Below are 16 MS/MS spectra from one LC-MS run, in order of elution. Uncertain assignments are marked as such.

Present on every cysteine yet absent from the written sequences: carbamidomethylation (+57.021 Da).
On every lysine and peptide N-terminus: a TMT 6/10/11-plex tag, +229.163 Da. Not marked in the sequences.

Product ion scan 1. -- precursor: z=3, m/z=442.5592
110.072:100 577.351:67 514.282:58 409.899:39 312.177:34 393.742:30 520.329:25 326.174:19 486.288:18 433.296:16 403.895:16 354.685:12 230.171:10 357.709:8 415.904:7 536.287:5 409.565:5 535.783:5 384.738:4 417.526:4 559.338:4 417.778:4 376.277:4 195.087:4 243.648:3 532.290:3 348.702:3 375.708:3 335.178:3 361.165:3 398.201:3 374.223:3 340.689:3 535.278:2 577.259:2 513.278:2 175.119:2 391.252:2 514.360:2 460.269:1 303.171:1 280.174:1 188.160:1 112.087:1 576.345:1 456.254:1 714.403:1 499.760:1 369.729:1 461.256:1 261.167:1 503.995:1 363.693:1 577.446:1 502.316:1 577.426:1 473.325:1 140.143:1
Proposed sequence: SGS[Phospho]AHGSGK
Match probability: 95%
Other candidates: nothing close
Matched peaks: 376.277 = y1; 433.296 = y2; 520.329 = y3; 577.351 = y4; 714.403 = y5; 357.709 = y5^2; 374.223 = b2; 502.316 = y3-18; 559.338 = y4-18; 280.174 = y4-18^2; 348.702 = y5-18^2; 456.254 = y8-98^2; 514.282 = b4-98; 326.174 = b5-98^2; 354.685 = b6-98^2; 398.201 = b7-98^2; 409.899 = parent-98^3; 195.087 = int(HG); 110.072 = Imm-H; 230.171 = cleaved tag

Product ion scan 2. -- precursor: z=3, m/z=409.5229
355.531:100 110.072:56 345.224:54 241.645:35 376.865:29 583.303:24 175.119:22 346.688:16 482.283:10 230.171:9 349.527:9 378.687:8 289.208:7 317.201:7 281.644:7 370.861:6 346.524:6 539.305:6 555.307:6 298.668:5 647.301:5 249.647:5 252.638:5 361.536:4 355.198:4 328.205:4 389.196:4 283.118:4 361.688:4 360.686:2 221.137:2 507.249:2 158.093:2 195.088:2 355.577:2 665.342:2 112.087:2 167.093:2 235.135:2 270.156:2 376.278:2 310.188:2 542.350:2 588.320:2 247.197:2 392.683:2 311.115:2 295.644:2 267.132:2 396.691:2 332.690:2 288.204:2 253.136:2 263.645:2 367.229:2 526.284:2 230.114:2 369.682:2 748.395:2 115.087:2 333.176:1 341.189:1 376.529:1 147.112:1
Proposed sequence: SM[Oxidation]S[Phospho]GGHGLR
Match probability: 98%
Other candidates: nothing close
Matched peaks: 175.119 = y1; 288.204 = y2; 345.224 = y3; 482.283 = y4; 241.645 = y4^2; 539.305 = y5; 270.156 = y5^2; 298.668 = y6^2; 317.201 = b1; 158.093 = y1-17; 665.342 = y7-98; 333.176 = y7-98^2; 647.301 = b5-98; 392.683 = b6-98^2; 289.208 = a1; 376.865 = parent-98^3; 167.093 = int(GH-28); 195.088 = int(GH); 110.072 = Imm-H; 112.087 = Imm-R-17; 230.171 = cleaved tag

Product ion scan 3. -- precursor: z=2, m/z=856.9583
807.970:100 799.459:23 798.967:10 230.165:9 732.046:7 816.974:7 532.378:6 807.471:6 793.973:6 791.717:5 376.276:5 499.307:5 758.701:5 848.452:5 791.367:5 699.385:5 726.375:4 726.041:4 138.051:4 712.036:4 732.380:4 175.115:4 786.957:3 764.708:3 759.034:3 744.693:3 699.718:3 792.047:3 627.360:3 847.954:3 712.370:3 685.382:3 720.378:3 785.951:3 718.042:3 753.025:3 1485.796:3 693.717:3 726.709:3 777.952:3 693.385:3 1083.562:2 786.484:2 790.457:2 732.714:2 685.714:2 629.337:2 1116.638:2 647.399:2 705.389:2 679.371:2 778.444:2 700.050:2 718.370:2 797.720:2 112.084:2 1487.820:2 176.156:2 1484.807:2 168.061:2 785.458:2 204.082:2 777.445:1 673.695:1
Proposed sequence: TVS[Phospho]PSREDRK
Match probability: 70%
Other candidates: T[Phospho]VSPSREDRK (confidence 15%)
Localization is not certain.
Matched peaks (best match): 376.276 = y1; 532.378 = y2; 647.399 = y3; 1116.638 = y7; 499.307 = b3-98; 1083.562 = b8-98; 807.970 = parent-98^2; 847.954 = parent-18^2; 848.452 = parent-17^2

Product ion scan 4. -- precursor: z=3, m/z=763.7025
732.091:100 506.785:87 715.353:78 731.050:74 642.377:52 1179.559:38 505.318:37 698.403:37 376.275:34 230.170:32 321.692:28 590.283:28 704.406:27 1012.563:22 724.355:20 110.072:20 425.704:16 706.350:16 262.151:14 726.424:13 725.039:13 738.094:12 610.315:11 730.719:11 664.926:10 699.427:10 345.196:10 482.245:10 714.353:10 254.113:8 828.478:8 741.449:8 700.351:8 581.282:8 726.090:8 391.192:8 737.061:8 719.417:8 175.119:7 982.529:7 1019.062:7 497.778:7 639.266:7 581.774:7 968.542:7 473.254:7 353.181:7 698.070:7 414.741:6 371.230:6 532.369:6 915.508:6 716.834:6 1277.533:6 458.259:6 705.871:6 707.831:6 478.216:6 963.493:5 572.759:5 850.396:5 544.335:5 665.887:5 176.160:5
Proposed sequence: DQHNGS[Phospho]LTDPSSVHEK
Match probability: 99%
Other candidates: nothing close
Matched peaks: 376.275 = y1; 505.318 = y2; 642.377 = y3; 321.692 = y3^2; 741.449 = y4; 371.230 = y4^2; 828.478 = y5; 414.741 = y5^2; 915.508 = y6; 458.259 = y6^2; 1012.563 = y7; 506.785 = y7^2; 345.196 = b1; 473.254 = b2; 610.315 = b3; 724.355 = b4; 391.192 = b5^2; 1277.533 = b9; 639.266 = b9^2; 497.778 = y7-18^2; 705.871 = y11-98^2; 706.350 = b4-18; 850.396 = b6-98; 425.704 = b6-98^2; 963.493 = b7-98; 482.245 = b7-98^2; 572.759 = b8-18^2; 1179.559 = b9-98; 590.283 = b9-98^2; 731.050 = parent-98^3; 110.072 = Imm-H; 230.170 = cleaved tag

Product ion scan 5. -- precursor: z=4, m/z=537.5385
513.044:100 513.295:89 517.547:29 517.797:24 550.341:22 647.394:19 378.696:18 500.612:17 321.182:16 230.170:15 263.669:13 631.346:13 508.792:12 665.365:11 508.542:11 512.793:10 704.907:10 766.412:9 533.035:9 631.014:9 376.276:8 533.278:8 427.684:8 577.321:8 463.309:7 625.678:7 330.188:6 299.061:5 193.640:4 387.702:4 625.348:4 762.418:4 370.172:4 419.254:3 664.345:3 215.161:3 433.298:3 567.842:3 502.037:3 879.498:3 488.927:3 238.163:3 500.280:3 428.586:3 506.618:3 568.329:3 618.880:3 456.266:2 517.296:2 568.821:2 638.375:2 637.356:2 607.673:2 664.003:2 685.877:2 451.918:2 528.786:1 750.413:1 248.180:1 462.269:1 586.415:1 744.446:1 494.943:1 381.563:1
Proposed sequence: RAS[Phospho]DDGKLTDSSK
Match probability: 99%
Other candidates: nothing close
Matched peaks: 376.276 = y1; 463.309 = y2; 550.341 = y3; 665.365 = y4; 766.412 = y5; 879.498 = y6; 618.880 = y7^2; 647.394 = y8^2; 704.907 = y9^2; 762.418 = y10^2; 193.640 = b1^2; 370.172 = b4^2; 427.684 = b5^2; 533.278 = b10^3; 263.669 = b3-98^2; 321.182 = b4-98^2; 378.696 = b5-98^2; 750.413 = b10-98^2; 513.044 = parent-98^4; 533.035 = parent-18^4; 230.170 = cleaved tag; 513.295 = parent-98^4+i

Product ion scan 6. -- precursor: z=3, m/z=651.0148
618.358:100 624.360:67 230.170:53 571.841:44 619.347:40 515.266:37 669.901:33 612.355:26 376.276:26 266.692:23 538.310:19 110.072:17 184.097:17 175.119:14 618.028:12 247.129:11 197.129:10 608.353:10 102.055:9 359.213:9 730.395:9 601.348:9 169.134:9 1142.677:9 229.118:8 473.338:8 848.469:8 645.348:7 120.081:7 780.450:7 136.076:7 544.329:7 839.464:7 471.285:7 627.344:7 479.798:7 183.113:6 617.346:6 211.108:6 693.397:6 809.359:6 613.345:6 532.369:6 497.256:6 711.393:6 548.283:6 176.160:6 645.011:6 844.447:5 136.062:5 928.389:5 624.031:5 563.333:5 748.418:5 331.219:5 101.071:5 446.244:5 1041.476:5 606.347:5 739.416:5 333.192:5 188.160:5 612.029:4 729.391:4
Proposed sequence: ESS[Phospho]PVPSPTLDRK
Match probability: 98%
Other candidates: nothing close
Matched peaks: 376.276 = y1; 266.692 = y2^2; 479.798 = y6^2; 1142.677 = y8; 571.841 = y8^2; 669.901 = y10^2; 359.213 = b1; 446.244 = b2; 809.359 = b5; 471.285 = y6-17^2; 563.333 = y8-17^2; 515.266 = b3-98; 711.393 = b5-98; 331.219 = a1; 618.358 = parent-98^3; 645.011 = parent-18^3; 102.055 = Imm-E; 230.170 = cleaved tag; 645.348 = parent-18^3+i

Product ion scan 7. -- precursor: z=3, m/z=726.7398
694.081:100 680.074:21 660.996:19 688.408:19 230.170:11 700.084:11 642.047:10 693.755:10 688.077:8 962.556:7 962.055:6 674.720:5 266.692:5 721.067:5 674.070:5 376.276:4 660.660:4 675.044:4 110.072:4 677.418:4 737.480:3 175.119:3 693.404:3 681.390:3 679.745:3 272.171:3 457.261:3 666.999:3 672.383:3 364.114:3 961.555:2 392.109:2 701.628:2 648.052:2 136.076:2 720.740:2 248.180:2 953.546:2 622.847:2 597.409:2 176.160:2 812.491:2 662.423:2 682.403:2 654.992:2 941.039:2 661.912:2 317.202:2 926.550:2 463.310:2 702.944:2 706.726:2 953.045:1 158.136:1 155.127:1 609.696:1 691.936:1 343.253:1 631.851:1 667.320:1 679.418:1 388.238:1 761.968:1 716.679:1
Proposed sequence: SAS[Phospho]TAEEKVPVIRPR
Match probability: 95%
Other candidates: nothing close
Matched peaks: 175.119 = y1; 272.171 = y2; 737.480 = y6; 597.409 = y8^2; 761.968 = y11^2; 812.491 = y12^2; 317.202 = b1; 388.238 = b2; 457.261 = b3-98; 622.847 = b8-98^2; 672.383 = b9-98^2; 694.081 = parent-98^3; 720.740 = parent-18^3; 721.067 = parent-17^3; 230.170 = cleaved tag

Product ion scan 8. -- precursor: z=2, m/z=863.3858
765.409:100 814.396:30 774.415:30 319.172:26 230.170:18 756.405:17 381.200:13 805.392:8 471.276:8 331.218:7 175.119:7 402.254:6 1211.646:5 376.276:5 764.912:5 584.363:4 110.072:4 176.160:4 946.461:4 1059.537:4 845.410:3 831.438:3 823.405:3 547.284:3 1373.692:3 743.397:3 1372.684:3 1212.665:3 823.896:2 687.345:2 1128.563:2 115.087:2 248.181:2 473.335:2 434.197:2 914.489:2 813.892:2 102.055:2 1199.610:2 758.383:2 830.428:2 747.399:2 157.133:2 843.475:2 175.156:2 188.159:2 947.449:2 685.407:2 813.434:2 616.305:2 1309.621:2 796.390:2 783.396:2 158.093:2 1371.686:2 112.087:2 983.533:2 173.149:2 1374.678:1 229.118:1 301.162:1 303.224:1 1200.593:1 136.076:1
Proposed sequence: TAS[Phospho]LTSAAS[Phospho]IDGSR
Match probability: 99%
Other candidates: nothing close
Matched peaks: 175.119 = y1; 319.172 = y3; 434.197 = y4; 547.284 = y5; 331.218 = b1; 402.254 = b2; 158.093 = y1-17; 301.162 = y3-18; 616.305 = y6-98; 687.345 = y7-98; 758.383 = y8-98; 845.410 = y9-98; 946.461 = y10-98; 1059.537 = y11-98; 471.276 = b3-98; 584.363 = b4-98; 685.407 = b5-98; 843.475 = b7-98; 1309.621 = b11-98; 303.224 = a1; 814.396 = parent-98^2; 112.087 = Imm-R-17; 230.170 = cleaved tag

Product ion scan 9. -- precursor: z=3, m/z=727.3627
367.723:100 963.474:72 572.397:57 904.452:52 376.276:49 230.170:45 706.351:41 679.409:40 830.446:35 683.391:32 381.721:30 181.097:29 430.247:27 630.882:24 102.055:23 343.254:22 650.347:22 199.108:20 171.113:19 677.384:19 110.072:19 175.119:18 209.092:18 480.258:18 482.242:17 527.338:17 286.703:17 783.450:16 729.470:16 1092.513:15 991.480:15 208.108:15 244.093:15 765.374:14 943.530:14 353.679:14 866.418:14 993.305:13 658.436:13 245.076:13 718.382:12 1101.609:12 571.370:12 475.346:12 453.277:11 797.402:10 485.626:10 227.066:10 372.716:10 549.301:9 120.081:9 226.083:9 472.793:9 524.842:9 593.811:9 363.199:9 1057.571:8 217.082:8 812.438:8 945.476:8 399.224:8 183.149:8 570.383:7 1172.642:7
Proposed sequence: LPSSS[Phospho]PPLEPTDTSVTSR
Match probability: 70%
Other candidates: LPSS[Phospho]SPPLEPTDTSVTSR (confidence 25%)
Localization is not certain.
Matched peaks (best match): 175.119 = y1; 363.199 = y3; 549.301 = y5; 650.347 = y6; 765.374 = y7; 866.418 = y8; 963.474 = y9; 482.242 = y9^2; 1092.513 = y10; 343.254 = b1; 527.338 = b3; 683.391 = b5-98; 102.055 = Imm-E; 230.170 = cleaved tag

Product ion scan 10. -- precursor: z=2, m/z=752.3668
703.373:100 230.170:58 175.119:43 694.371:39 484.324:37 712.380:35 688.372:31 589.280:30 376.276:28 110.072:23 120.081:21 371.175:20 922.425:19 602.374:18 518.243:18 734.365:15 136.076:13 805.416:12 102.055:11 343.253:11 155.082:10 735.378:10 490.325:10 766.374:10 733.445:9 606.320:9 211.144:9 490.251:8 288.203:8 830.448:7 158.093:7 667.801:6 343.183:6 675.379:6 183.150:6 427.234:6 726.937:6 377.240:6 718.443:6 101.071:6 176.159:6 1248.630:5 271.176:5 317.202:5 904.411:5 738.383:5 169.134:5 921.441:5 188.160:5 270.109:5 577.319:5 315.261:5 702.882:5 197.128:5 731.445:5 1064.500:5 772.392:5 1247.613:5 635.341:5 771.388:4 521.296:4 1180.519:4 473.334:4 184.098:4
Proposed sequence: SGFGGMSS[Phospho]PVIR
Match probability: 90%
Other candidates: SGFGGMS[Phospho]SPVIR (confidence 10%)
Localization is not certain.
Matched peaks (best match): 175.119 = y1; 288.203 = y2; 484.324 = y4; 317.202 = b1; 521.296 = b3; 635.341 = b5; 766.374 = b6; 158.093 = y1-17; 271.176 = y2-17; 922.425 = b8-98; 738.383 = a6; 703.373 = parent-98^2; 120.081 = Imm-F; 230.170 = cleaved tag

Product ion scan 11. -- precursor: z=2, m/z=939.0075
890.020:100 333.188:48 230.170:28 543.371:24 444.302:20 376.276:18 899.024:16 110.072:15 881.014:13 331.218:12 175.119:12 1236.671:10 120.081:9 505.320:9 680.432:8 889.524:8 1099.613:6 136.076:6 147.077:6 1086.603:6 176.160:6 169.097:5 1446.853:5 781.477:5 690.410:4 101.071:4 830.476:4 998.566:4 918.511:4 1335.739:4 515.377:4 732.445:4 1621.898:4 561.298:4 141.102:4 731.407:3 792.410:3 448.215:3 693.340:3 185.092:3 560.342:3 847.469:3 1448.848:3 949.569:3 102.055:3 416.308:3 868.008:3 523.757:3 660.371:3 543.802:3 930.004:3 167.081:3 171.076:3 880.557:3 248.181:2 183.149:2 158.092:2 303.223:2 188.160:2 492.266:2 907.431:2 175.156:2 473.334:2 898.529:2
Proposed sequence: TLVHTVS[Phospho]VAVIDGTR
Match probability: 99%
Other candidates: nothing close
Matched peaks: 175.119 = y1; 333.188 = y3; 448.215 = y4; 561.298 = y5; 660.371 = y6; 731.407 = y7; 830.476 = y8; 331.218 = b1; 444.302 = b2; 543.371 = b3; 680.432 = b4; 781.477 = b5; 158.092 = y1-17; 998.566 = y10-98; 1099.613 = y11-98; 1236.671 = y12-98; 1335.739 = y13-98; 949.569 = b7-98; 560.342 = b9-98^2; 1446.853 = b12-98; 303.223 = a1; 416.308 = a2; 515.377 = a3; 890.020 = parent-98^2; 930.004 = parent-18^2; 110.072 = Imm-H; 230.170 = cleaved tag

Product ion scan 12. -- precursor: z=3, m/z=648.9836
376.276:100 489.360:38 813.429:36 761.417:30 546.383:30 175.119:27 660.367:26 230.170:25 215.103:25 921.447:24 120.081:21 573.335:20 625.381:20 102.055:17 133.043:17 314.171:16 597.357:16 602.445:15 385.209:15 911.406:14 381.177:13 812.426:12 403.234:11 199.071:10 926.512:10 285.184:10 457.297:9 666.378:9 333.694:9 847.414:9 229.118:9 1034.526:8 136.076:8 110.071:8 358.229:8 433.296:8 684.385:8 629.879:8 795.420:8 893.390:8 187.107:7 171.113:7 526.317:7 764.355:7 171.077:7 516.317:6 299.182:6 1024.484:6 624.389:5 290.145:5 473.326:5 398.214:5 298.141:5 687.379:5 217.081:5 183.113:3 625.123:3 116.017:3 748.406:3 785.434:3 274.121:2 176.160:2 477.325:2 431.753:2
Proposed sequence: QVS[Phospho]ASELCTSGILDR
Match probability: 99%
Other candidates: nothing close
Matched peaks: 175.119 = y1; 290.145 = y2; 403.234 = y3; 516.317 = y4; 573.335 = y5; 660.367 = y6; 761.417 = y7; 921.447 = y8; 1034.526 = y9; 358.229 = b1; 457.297 = b2; 911.406 = b6; 1024.484 = b7; 526.317 = b3-98; 597.357 = b4-98; 684.385 = b5-98; 764.355 = b5-18; 813.429 = b6-98; 893.390 = b6-18; 926.512 = b7-98; 102.055 = Imm-E; 133.043 = Imm-C(cam); 230.170 = cleaved tag

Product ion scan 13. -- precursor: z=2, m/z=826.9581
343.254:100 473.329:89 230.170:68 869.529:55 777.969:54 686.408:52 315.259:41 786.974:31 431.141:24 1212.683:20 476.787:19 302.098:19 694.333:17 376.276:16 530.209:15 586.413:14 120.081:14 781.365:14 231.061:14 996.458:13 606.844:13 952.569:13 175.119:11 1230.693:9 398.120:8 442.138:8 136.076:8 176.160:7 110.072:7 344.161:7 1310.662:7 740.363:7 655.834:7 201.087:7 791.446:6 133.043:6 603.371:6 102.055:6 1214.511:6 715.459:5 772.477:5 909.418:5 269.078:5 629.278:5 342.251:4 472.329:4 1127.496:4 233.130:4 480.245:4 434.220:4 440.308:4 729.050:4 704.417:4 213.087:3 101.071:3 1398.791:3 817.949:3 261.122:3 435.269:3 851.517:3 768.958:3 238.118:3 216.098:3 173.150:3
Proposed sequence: IPYT[Phospho]PGEIPK
Match probability: 99%
Other candidates: nothing close
Matched peaks: 376.276 = y1; 473.329 = y2; 586.413 = y3; 715.459 = y4; 772.477 = y5; 869.529 = y6; 435.269 = y6^2; 1310.662 = y9; 655.834 = y9^2; 343.254 = b1; 440.308 = b2; 603.371 = b3; 851.517 = y6-18; 952.569 = y7-98; 476.787 = y7-98^2; 1212.683 = y9-98; 606.844 = y9-98^2; 686.408 = b4-98; 315.259 = a1; 777.969 = parent-98^2; 817.949 = parent-18^2; 233.130 = int(PY-28); 261.122 = int(PY); 442.138 = int(PYT[Phospho]); 102.055 = Imm-E; 136.076 = Imm-Y; 230.170 = cleaved tag

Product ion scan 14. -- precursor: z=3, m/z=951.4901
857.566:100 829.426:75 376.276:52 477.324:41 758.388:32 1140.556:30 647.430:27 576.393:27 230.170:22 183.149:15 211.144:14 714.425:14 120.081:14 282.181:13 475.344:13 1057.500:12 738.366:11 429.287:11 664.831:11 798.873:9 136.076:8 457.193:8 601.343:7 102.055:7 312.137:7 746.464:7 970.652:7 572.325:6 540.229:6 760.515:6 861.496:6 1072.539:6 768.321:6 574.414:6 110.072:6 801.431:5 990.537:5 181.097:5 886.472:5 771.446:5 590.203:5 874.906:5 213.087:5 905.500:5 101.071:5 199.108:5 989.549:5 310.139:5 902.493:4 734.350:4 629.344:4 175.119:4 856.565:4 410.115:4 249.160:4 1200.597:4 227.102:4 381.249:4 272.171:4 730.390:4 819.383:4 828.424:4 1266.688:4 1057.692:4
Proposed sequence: DNLGEAPMT[Phospho]PTEETSLPLAVTK
Match probability: 90%
Other candidates: DNLGEAPMTPT[Phospho]EETSLPLAVTK (confidence 5%)
Localization is not certain.
Matched peaks (best match): 376.276 = y1; 477.324 = y2; 576.393 = y3; 647.430 = y4; 760.515 = y5; 857.566 = y6; 429.287 = y6^2; 970.652 = y7; 1057.692 = y8; 572.325 = b3; 629.344 = b4; 758.388 = b5; 829.426 = b6; 1140.556 = b9-98; 730.390 = a5; 801.431 = a6; 181.097 = int(PT-18); 183.149 = int(LP-28); 199.108 = int(PT); 211.144 = int(LP); 282.181 = int(PLA); 381.249 = int(PLAV); 410.115 = int(PMT[Phospho]); 457.193 = int(PTEE); 102.055 = Imm-E; 230.170 = cleaved tag

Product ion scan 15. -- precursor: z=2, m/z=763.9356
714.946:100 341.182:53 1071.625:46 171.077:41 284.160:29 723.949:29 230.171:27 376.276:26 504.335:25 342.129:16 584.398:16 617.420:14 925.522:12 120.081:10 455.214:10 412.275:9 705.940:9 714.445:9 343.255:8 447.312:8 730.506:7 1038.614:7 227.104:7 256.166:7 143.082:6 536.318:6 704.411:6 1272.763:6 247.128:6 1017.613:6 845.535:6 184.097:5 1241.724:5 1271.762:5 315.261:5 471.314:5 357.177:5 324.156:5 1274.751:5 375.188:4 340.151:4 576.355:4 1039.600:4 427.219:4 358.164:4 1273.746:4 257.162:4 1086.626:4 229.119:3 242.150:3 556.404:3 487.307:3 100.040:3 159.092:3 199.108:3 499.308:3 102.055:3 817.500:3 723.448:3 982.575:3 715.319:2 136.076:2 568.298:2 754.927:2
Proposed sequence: IS[Phospho]SLLQEAK
Match probability: 98%
Other candidates: nothing close
Matched peaks: 376.276 = y1; 447.312 = y2; 576.355 = y3; 704.411 = y4; 817.500 = y5; 1017.613 = y7; 343.255 = b1; 1086.626 = y8-98; 412.275 = b2-98; 499.308 = b3-98; 982.575 = b7-98; 315.261 = a1; 714.946 = parent-98^2; 754.927 = parent-18^2; 102.055 = Imm-E; 230.171 = cleaved tag

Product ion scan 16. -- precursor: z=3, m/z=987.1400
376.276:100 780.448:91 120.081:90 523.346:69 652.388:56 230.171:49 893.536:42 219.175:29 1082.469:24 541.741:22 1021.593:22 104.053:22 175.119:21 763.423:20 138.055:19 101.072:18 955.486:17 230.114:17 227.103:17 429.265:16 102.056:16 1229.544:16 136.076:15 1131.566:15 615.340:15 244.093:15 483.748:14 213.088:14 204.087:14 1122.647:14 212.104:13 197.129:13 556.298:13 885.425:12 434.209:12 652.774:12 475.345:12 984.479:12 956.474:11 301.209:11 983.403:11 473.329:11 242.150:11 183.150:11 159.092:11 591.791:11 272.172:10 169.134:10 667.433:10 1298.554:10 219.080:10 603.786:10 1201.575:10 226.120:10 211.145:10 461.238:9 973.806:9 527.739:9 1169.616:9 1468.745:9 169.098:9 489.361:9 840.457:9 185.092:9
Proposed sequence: AGAEGS[Phospho]SNVFSMFDQTQIQEFK
Match probability: 65%
Other candidates: AGAEGSS[Phospho]NVFSMFDQTQIQEFK (confidence 35%)
Localization is not certain.
Matched peaks (best match): 376.276 = y1; 523.346 = y2; 652.388 = y3; 780.448 = y4; 893.536 = y5; 1021.593 = y6; 1122.647 = y7; 301.209 = b1; 429.265 = b3; 615.340 = b5; 983.403 = b8; 1082.469 = b9; 1229.544 = b10; 763.423 = y4-17; 885.425 = b8-98; 1131.566 = b10-98; 1298.554 = b11-18; 212.104 = int(QT-18); 219.080 = int(SM); 230.114 = int(QT); 242.150 = int(QI); 244.093 = int(DQ); 101.072 = Imm-Q; 102.056 = Imm-E; 104.053 = Imm-M; 120.081 = Imm-F; 230.171 = cleaved tag

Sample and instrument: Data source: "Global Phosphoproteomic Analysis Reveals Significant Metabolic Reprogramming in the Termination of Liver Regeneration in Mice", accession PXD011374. Sample from Mus musculus. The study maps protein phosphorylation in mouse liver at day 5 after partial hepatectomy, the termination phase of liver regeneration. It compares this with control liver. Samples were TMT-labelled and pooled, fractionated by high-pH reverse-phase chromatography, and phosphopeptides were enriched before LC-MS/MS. Liver lysed in 8 M urea, reduced, alkylated and trypsin-digested. Peptides TMT-labelled and pooled, fractionated by high-pH reverse-phase HPLC into 12 fractions, IMAC phosphopeptide enrichment, then LC-MS/MS on a Q Exactive Plus. Recorded for this sample: material: liver; extract: phosphopeptides (IMAC enrichment). Protein digestion was performed with trypsin. Acquisition: HCD on Q Exactive Plus.